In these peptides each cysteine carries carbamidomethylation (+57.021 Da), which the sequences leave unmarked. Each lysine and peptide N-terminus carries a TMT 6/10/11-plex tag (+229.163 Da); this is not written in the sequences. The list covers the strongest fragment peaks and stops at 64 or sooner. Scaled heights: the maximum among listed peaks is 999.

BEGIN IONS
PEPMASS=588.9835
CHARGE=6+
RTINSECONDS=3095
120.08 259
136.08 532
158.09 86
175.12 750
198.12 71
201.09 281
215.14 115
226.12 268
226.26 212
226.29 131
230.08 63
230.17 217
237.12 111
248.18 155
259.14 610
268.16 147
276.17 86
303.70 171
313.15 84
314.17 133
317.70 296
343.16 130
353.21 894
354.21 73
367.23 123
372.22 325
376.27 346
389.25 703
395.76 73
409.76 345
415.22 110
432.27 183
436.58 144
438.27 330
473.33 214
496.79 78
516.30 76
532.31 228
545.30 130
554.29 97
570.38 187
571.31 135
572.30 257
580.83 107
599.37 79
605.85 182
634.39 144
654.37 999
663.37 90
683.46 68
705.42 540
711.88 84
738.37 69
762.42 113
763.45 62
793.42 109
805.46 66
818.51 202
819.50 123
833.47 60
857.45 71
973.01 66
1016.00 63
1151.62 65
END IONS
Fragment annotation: 376.27 -> y1, 473.33 -> y2, 570.38 -> y3, 432.27 -> y5^2, 496.79 -> y6^2, 532.31 -> y7^2, 605.85 -> y8^2, 654.37 -> y9^2, 436.58 -> y9^3, 711.88 -> y10^2, 793.42 -> y11^2, 857.45 -> y12^2, 1016.00 -> y15^2, 367.23 -> b1, 438.27 -> b2, 268.16 -> b3^2, 634.39 -> b4, 317.70 -> b4^2, 705.42 -> b5, 353.21 -> b5^2, 818.51 -> b6, 409.76 -> b6^2, 580.83 -> b9^2, 198.12 -> int PQ-28, 201.09 -> int AE, 226.12 -> int PQ, 230.08 -> int ND, 313.15 -> int PQS, 343.16 -> int LND, 738.37 -> int PFAEHR, 120.08 -> immonium F, 136.08 -> immonium Y, 230.17 -> tag ion
Plausible peptides:
- HAPVALLNDIPQSTEQYDPFAEHRPPK: 99%
Modifications: only the fixed ones | Molecular formula: C154[13C]8H248N40[15N]2O46 | Calculated mass: 3527.8567 Da | Precursor mass error: +0.2 ppm | Share of listed intensity explained: 60% | Cleavages seen: 19 of 26 | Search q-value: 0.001

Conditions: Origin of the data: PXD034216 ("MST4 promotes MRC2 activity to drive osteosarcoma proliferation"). The sample is from Homo sapiens. Sample conditions: strain: SaOS-2; material: osteosarcoma cells; tmt mix: MST4 overexpression and empty vector control, three replicates each. The proteins had been digested by trypsin. Spectra were recorded on Orbitrap Fusion using HCD fragmentation.